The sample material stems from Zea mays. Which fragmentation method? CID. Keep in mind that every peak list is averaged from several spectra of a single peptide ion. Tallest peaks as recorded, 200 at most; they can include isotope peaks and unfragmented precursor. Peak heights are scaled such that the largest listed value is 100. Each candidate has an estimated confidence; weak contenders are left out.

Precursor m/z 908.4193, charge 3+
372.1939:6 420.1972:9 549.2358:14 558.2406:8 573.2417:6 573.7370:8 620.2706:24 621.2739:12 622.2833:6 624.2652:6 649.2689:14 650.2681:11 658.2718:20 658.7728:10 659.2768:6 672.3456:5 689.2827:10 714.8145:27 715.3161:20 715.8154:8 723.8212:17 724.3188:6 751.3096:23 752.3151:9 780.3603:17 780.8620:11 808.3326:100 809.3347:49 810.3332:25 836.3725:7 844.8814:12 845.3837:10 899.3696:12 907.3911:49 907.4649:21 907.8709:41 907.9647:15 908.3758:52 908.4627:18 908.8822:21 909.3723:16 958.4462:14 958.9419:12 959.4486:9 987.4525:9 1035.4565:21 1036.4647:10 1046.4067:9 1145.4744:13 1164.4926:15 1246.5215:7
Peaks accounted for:
| m/z | ion |
|---|---|
| 420.1972 | y3+ +MNR |
| 549.2358 | y4+ +E |
| 620.2706 | y5+ +A |
| 751.3096 | y6+ +M |
| 808.3326 | y7+ +G |
| 1035.4565 | y9+ +QV |
| 1164.4926 | y10+ +E |
| 558.2406 | b6+ |
| 689.2827 | b7+ +M |
| 1046.4067 | b10+ +NNE |
| 1145.4744 | b11+ +V |
| 1246.5215 | b12+ +T |
| 621.2739 | y5+ iso1 |
| 622.2833 | y5+ iso2 |
| 752.3151 | y6+ iso1 |
| 809.3347 | y7+ iso1 |
| 810.3332 | y7+ iso2 |
| 1036.4647 | y9+ iso1 |
Proposed peptides:
1. ASGVDQMNNEVTSLLEQVGMAEMNR 0.99
Elemental formula: C109H183N33O42S3; Calculated monoisotopic mass: 2722.2361 Da; Residues whose order the peaks leave open: A1-Q6, N8-E10, S13-L15, Q17-V18, M23-R25